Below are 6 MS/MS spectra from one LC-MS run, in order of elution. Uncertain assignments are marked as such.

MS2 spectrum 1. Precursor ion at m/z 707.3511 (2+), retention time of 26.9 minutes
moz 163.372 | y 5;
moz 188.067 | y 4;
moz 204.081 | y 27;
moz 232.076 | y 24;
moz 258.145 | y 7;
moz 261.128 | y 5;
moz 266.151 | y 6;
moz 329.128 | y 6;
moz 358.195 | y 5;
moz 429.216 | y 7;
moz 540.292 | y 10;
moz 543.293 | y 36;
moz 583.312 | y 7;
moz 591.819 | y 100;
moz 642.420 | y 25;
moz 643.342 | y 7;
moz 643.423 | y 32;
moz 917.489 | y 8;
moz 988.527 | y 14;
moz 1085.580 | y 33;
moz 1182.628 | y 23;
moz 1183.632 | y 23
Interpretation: C(+57.02)APPAYLTHQQK
Match confidence: very likely, 90%
Residues whose order the peaks leave open: C1-A2, Y6-T8, H9-K12
Ion assignments: a2 204.081; b2 232.076; y2-NH3 258.145; APP internal 266.151; b3 329.128; PPAY internal 429.216; y4 540.292; y9++ 543.293; y10-NH3++ 583.312; y10++ 591.819; y7 917.489; y8 988.527; y9 1085.580; y10 1182.628; y10 13C 1183.632

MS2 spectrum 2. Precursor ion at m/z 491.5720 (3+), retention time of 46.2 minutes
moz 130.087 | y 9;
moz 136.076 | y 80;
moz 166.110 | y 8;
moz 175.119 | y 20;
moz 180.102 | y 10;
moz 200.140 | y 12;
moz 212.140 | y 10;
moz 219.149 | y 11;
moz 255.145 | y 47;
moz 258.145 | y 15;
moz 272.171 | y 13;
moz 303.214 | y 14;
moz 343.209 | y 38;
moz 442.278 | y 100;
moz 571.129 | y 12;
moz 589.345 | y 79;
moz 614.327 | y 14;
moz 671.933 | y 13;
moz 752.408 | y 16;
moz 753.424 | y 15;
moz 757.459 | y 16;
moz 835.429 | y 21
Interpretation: QESTSTSYFVAPR
Match confidence: near certain, 99%
Residues whose order the peaks leave open: Q1-S7
Ion assignments: imm Y 136.076; y1 175.119; y2-NH3 255.145; y2 272.171; y3 343.209; y4 442.278; y5 589.345; y6 752.408

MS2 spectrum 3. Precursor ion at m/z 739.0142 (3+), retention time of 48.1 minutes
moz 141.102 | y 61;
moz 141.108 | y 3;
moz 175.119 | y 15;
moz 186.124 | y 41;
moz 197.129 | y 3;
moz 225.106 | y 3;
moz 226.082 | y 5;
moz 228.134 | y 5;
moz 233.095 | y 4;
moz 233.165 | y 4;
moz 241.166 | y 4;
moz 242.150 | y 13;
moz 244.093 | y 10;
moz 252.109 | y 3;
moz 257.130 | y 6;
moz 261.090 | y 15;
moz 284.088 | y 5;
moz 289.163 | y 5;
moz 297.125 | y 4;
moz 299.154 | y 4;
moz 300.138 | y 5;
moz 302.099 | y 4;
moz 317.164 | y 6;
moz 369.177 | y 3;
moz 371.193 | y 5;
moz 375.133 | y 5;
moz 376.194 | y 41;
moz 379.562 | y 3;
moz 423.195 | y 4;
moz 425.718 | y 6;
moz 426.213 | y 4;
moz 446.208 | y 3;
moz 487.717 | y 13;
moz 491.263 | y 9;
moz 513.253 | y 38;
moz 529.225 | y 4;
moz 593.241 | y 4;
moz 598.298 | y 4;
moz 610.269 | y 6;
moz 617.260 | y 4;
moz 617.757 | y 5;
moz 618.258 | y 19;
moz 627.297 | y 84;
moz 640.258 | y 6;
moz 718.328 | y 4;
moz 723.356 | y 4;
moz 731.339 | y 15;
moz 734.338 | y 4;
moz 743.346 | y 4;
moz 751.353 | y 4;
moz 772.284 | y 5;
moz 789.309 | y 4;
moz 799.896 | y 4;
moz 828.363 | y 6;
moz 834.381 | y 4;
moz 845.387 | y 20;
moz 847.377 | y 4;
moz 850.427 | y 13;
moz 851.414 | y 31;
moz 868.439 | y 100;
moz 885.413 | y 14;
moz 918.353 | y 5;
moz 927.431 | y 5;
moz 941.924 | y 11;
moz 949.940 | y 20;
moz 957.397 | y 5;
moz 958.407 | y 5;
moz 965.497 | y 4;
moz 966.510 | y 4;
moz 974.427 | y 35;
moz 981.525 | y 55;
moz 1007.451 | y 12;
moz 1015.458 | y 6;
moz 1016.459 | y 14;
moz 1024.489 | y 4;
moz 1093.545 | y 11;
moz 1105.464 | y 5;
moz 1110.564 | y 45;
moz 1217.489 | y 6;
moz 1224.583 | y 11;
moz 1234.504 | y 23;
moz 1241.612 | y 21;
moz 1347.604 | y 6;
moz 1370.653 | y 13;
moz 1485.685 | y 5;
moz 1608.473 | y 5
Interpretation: (+57.02)-KMEGDLNEMEIQLNHSNR
Match confidence: likely, 75%
Runners-up: K(+57.02)MEGDLNEMEIQLNHSNR (long shot, 15%)
Ion assignments, assuming the first: y1 175.119; b1 186.124; NE-H2O internal 226.082; LN internal 228.134; ME-CO internal 233.095; IQ internal 242.150; NE internal 244.093; NH internal 252.109; y4++ 257.130; ME internal 261.090; EGD-H2O internal 284.088; y2 289.163; b2-H2O 299.154; b2-NH3 300.138; EGD internal 302.099; b2 317.164; EIQ internal 371.193; NEM internal 375.133; y3 376.194; b7++ 423.195; y7-H2O++ 425.718; y7-NH3++ 426.213; b3 446.208; b8++ 487.717; y8++ 491.263; y4 513.253; y5-NH3 610.269; b10++ 617.757; b5 618.258; y5 627.297; y6-NH3 723.356; b6 731.339; y12-NH3++ 734.338; b7-NH3 828.363; b7 845.387; y7-H2O 850.427; y7-NH3 851.414; y7 868.439; y15++ 885.413; y16++ 949.940; b8-NH3 957.397; b8-NH3 13C 958.407; b8 974.427; y8 981.525; y17++ 1015.458; y9-NH3 1093.545; b9 1105.464; y9 1110.564; b10-NH3 1217.489; y10-NH3 1224.583; b10 1234.504; y10 1241.612; b11 1347.604; y11 1370.653

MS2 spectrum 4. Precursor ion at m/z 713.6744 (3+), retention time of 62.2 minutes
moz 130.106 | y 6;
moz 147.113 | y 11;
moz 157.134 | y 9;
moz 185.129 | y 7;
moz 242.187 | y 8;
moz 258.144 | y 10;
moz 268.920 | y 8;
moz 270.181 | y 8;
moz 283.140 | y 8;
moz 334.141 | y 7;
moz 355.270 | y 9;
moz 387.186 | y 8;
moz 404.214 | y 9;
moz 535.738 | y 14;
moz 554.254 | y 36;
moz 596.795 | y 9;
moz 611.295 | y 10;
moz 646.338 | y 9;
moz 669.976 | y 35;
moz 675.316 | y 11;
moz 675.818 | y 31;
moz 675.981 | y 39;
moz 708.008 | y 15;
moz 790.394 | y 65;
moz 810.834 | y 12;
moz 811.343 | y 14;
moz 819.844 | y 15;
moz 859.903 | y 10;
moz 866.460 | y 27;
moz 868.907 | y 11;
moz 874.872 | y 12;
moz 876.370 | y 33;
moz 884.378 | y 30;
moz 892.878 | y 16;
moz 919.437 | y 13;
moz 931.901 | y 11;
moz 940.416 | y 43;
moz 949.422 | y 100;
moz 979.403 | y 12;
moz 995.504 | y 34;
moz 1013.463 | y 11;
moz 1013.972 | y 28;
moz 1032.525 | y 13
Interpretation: IKLEQQVDDLEGSLEQEK with a calcium ion in place of two protons (+37.947 Da) (unlocalised)
Match confidence: very likely, 90%
Ion assignments: y1 147.113; b2 242.187; y2-H2O 258.144; b3 355.270; y3-NH3 387.186; y3 404.214; b9++ 554.254; y5 646.338; b11++ 675.316; y17+++ 675.981; p-NH3+++ 708.008; y7 790.394; b15-NH3++ 859.903; y15++ 892.878; y8 919.437; y16-H2O++ 940.416; y16++ 949.422; y17++ 1013.463; y9 1032.525

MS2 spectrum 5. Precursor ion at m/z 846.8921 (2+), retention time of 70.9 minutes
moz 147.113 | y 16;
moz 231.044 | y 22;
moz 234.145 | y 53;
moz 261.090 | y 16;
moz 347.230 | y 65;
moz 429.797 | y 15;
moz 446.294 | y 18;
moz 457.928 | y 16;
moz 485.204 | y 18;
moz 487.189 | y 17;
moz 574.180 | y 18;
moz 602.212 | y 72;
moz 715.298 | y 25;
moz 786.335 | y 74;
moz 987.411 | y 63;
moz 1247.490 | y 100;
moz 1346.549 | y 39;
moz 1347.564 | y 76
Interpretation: M(+15.99)EID(-18.01)DLASNMEVISK
Match confidence: toss-up, 55%
Runners-up: M(+15.99)E(-18.01)IDDLASNMEVISK (long shot, 20%); M(+15.99)EIDD(-18.01)LASNMEVISK (long shot, 15%)
Ion assignments, assuming the first: y1 147.113; y2 234.145; ME internal 261.090; y3 347.230; y4 446.294; b4 487.189; b5 602.212; b6 715.298; b7 786.335; b9 987.411; b11 1247.490

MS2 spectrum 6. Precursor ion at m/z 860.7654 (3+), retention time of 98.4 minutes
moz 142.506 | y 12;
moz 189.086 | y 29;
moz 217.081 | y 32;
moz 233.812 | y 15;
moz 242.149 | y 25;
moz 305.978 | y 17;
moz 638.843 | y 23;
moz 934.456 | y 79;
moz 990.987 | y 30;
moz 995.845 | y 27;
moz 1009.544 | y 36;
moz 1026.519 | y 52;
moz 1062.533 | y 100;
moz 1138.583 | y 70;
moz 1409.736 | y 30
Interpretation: SELQAALEEAEASLEHEEGK(+27.99)ILR
Match confidence: long shot, 35%
Ion assignments: a2 189.086; b2 217.081; LQ internal 242.149; y16++ 934.456; y17++ 990.987; y8 1009.544; y18++ 1026.519; y9 1138.583; y12 1409.736

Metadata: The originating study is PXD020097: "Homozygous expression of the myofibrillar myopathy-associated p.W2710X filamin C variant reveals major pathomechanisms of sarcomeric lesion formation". The sample originates from Mus musculus. The sample: material: soleus muscle fiber sarcoplasm, laser-microdissected; extract: tryptic digest. Digestion was done with trypsin. Recorded on Q Exactive.